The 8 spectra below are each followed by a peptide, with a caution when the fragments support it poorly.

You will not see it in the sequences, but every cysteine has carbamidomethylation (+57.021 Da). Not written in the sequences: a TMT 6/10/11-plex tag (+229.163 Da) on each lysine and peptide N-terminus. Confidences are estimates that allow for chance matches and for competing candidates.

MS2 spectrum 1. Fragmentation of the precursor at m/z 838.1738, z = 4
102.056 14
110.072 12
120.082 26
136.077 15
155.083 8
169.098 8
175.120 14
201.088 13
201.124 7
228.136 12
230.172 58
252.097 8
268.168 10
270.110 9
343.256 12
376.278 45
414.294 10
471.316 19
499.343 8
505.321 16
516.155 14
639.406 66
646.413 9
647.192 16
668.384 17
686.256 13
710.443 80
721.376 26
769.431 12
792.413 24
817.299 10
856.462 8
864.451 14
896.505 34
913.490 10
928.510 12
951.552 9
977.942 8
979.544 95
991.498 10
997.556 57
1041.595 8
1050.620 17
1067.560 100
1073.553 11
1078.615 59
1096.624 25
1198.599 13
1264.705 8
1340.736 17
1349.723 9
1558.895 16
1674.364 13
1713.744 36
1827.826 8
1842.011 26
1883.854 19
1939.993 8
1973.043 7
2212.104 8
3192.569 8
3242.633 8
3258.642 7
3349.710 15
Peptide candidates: {"REEAAAALLADIAAHDCYYGVVCNAGLAR": 0.60, "LTVYTCM(ox)EEYPYMVTGDAGHPRRK via the M+1 peak": 0.10}
Peak annotations (best match):
y1	175.120
b7	928.510
b8	1041.595
b11	1340.736
immonium E	102.056
immonium H	110.072
immonium Y	136.077
intact tag	230.172

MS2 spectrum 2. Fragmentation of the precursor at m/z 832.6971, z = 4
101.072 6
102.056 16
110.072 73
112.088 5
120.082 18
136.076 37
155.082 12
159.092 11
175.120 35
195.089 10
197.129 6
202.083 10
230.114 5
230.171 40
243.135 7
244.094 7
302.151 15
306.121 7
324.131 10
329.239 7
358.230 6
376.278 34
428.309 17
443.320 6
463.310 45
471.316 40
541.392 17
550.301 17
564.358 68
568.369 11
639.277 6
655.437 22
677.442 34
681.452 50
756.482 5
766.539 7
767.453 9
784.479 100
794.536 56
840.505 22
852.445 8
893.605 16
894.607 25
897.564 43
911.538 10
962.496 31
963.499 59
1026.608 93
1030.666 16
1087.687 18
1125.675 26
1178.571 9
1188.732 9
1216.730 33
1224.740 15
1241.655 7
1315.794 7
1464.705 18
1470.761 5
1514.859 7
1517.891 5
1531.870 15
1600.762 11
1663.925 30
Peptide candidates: {"VVINELEVVNSPGFMTQSQDAYLTSK": 0.99}
Explained intensity: 53%; Species: Cupriavidus necator
Peak annotations:
y1	376.278
y2	463.310
y3	564.358
y4	677.442
y5	840.505
y6	911.538
y9	1241.655
y11	1470.761
b1	329.239
b2	428.309
b3	541.392
b4	655.437
b5	784.479
b6	897.564
b7	1026.608
b8	1125.675
b9	1224.740
b5-NH3	767.453
a5	756.482
PG internal	155.082
NS internal	202.083
TQ internal	230.114
EL internal	243.135
NE internal	244.094
PGF internal	302.151
immonium Q	101.072
immonium E	102.056
immonium F	120.082
immonium Y	136.076
intact tag	230.171

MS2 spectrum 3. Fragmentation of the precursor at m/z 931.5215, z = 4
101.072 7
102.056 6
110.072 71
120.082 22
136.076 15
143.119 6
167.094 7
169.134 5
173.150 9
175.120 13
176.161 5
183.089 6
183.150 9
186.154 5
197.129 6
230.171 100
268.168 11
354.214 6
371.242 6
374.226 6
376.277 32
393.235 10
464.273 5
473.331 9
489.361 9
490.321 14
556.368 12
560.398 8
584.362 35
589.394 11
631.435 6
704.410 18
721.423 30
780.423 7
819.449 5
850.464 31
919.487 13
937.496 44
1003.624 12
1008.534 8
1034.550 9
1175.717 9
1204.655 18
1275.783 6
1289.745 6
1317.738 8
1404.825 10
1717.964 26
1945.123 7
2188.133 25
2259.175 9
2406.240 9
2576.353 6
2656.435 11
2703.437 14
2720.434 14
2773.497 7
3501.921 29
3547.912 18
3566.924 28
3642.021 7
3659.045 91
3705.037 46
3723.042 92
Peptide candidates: {"YAGQAVKVEGQELLVM(ox)REEDIMAVVNK": 0.85}
Explained intensity: 36%; Species: Cupriavidus necator
Peak annotations:
y1	376.277
y2	490.321
y3	589.394
y7	1003.624
b1	393.235
b2	464.273
b6	819.449
b8	1275.783
b9	1404.825
b14	1945.123
b20	2720.434
y14-H2O++	937.496
b20-CH4SO	2656.435
b20-NH3	2703.437
parent	3723.042
immonium Q	101.072
immonium E	102.056
immonium Y	136.076
intact tag	230.171

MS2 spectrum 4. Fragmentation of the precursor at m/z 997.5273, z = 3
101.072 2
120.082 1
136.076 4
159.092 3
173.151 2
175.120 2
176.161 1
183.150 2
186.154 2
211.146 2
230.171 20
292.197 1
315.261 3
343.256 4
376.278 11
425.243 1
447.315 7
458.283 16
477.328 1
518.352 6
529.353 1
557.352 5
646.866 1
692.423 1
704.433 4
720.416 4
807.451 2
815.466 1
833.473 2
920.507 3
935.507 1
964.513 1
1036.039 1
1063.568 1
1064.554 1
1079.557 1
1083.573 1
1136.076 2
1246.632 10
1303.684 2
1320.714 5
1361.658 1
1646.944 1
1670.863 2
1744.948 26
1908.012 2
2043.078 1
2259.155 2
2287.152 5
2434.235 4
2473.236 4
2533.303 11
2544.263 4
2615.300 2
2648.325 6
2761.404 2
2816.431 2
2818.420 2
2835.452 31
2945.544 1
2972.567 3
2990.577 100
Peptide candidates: {"LDVYSQQTRPLVDYYSEWAAK": 0.99}
Explained intensity: 84%; Species: Cupriavidus necator
Peak annotations:
y1	376.278
y2	447.315
y3	518.352
y4	704.433
y5	833.473
y6	920.507
y7	1083.573
y8	1246.632
y9	1361.658
y12	1670.863
y14++	964.513
y18	2434.235
y19	2533.303
y20	2648.325
b1	343.256
b2	458.283
b3	557.352
b4	720.416
b5	807.451
b6	935.507
b7	1063.568
b9	1320.714
b12++	815.466
b13	1744.948
b14	1908.012
b15++	1036.039
b16++	1079.557
b17	2287.152
b18	2473.236
b19	2544.263
b20	2615.300
b9-NH3	1303.684
a1	315.261
a3	529.353
a4	692.423
a17	2259.155
parent	2990.577
PL-CO internal	183.150
PL internal	211.146
PLVD internal	425.243
immonium Q	101.072
immonium Y	136.076
immonium W	159.092
intact tag	230.171

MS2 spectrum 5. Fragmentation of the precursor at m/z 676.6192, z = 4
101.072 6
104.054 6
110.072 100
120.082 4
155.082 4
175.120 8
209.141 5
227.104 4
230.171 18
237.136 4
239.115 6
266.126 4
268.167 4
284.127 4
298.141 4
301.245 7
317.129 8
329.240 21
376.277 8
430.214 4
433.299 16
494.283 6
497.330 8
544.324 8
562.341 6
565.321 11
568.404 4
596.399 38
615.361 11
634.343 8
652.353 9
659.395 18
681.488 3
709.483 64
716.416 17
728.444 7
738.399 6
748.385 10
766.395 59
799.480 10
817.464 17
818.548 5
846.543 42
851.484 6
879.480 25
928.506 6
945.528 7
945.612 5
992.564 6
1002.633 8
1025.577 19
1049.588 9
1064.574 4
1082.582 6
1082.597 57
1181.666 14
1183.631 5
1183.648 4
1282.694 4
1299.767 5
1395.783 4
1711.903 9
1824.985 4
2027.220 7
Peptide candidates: {"TYASNILGMQLVTHQTGPEGK": 0.99}
Explained intensity: 54%; Species: Cupriavidus necator
Peak annotations:
y1	376.277
y2	433.299
y3	562.341
y4	659.395
y5	716.416
y6	817.464
y7	945.528
y8	1082.582
y9	1183.631
y10	1282.694
y11	1395.783
y14	1711.903
y15	1824.985
b2	494.283
b3	565.321
b4	652.353
b5	766.395
b6	879.480
b7	992.564
b8	1049.588
y8-H2O	1064.574
b4-H2O	634.343
b5-H2O	748.385
a5	738.399
a6	851.484
GP internal	155.082
PE internal	227.104
TH internal	239.115
HQ internal	266.126
GPE internal	284.127
GMQ internal	317.129
LGMQ internal	430.214
immonium Q	101.072
immonium M	104.054
immonium H	110.072
intact tag	230.171

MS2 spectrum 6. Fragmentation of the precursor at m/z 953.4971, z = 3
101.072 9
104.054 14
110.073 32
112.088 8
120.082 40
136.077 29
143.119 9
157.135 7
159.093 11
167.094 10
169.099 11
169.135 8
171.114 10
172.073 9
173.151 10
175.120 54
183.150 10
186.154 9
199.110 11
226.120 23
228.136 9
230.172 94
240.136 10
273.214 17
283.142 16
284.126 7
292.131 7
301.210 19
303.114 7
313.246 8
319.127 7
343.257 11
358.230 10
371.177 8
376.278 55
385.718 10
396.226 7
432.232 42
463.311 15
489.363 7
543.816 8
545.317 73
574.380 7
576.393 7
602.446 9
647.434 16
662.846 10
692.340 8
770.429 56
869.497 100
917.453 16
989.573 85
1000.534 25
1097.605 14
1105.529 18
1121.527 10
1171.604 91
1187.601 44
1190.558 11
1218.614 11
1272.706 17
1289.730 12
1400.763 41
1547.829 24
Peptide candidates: {"SDIPQVM(ox)NGLGVAIISTPQGLMTDR": 0.90}
Explained intensity: 41%; Species: Cupriavidus necator
Peak annotations:
y1	175.120
y6	692.340
y8	917.453
y10	1105.529
y11	1218.614
b2	432.232
b3	545.317
b5	770.429
b6	869.497
b9	1187.601
GLG internal	228.136
PQG internal	283.142
PQGL internal	396.226
immonium Q	101.072
immonium M	104.054
immonium R-NH3	112.088
intact tag	230.172

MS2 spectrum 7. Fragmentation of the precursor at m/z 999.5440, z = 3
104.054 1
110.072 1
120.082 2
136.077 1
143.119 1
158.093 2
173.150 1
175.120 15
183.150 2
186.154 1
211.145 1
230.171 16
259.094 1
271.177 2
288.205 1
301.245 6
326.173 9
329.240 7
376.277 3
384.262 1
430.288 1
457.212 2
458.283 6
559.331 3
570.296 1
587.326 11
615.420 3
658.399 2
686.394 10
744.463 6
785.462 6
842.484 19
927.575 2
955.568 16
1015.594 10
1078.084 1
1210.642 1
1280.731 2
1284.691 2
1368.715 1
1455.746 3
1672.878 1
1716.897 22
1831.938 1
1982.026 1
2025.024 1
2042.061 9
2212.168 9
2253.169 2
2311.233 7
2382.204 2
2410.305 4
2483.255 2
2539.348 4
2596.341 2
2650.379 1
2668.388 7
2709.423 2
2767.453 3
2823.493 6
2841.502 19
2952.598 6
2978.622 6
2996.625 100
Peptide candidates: {"VEEVVGIPIDMISTGPDRDETILLR": 0.99}
Explained intensity: 87%; Species: Cupriavidus necator
Peak annotations:
y1	175.120
y2	288.205
y5	615.420
y6	744.463
y8	1015.594
y11	1284.691
y15	1716.897
y16	1831.938
y18	2042.061
y19++	1078.084
y20	2212.168
y21	2311.233
y22	2410.305
y23	2539.348
y24	2668.388
b1	329.240
b2	458.283
b3	587.326
b4	686.394
b5	785.462
b6	842.484
b7	955.568
b10	1280.731
b17	1982.026
b19	2253.169
b20	2382.204
b21	2483.255
b22	2596.341
b23	2709.423
y1-NH3	158.093
y2-NH3	271.177
y3-NH3	384.262
y10-NH3	1210.642
y12-NH3	1368.715
y13-NH3	1455.746
y18-NH3	2025.024
y24-H2O	2650.379
a1	301.245
a2	430.288
a3	559.331
a4	658.399
a7	927.575
parent	2996.625
IP-CO internal	183.150
IP internal	211.145
EE internal	259.094
PID internal	326.173
PIDM internal	457.212
PIDMI internal	570.296
immonium M	104.054
intact tag	230.171

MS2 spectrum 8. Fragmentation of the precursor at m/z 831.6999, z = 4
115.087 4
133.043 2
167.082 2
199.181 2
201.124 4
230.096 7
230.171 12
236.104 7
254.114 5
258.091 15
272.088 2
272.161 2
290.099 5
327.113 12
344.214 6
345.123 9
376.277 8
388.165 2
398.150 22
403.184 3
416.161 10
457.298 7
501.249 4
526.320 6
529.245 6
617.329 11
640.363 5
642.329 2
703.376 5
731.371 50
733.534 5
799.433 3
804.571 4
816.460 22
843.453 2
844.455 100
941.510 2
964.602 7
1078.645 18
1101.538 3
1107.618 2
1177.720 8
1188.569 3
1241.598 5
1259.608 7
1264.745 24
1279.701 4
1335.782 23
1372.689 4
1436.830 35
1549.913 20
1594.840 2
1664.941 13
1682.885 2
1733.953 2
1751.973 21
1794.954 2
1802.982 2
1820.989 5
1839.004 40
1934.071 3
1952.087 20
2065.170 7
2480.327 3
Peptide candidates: {"NLCNIPCSALLSSDITASVNCAKK": 0.99}
Explained intensity: 89%; Species: Gallus gallus
Peak annotations:
y1	376.277
y2	733.534
y3	804.571
y4	964.602
y5	1078.645
y6	1177.720
y7	1264.745
y8	1335.782
y9	1436.830
y10	1549.913
y11	1664.941
y12	1751.973
y13	1839.004
y14	1952.087
y15	2065.170
y19	2480.327
b1	344.214
b2	457.298
b3	617.329
b4	731.371
b5	844.455
b6	941.510
b7	1101.538
b8	1188.569
b9	1259.608
b10	1372.689
y12-H2O	1733.953
y13-H2O	1820.989
y14-H2O	1934.071
b9-H2O	1241.598
a4	703.376
a5	816.460
LS internal	201.124
PC-CO internal	230.096
PC internal	258.091
SSD-H2O internal	272.088
SAL internal	272.161
SSD internal	290.099
PCS-H2O internal	327.113
PCS internal	345.123
LCN internal	388.165
LSSD internal	403.184
PCSA internal	416.161
LCNI internal	501.249
PCSAL internal	529.245
PCSALL internal	642.329
immonium C(cam)	133.043
intact tag	230.171

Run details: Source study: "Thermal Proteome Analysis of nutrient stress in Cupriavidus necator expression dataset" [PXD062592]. The sample was obtained from Cupriavidus necator H16. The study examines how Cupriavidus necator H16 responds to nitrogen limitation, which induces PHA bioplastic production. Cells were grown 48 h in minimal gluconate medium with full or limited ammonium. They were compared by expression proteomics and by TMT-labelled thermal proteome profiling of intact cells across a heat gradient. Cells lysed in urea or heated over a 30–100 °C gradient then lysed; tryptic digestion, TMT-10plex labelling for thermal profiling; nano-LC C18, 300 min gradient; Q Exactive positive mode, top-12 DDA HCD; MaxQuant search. Digested with trypsin. Acquired on Q Exactive. Fragment peaks have been charge-reduced to 1+ wherever their charge could be determined.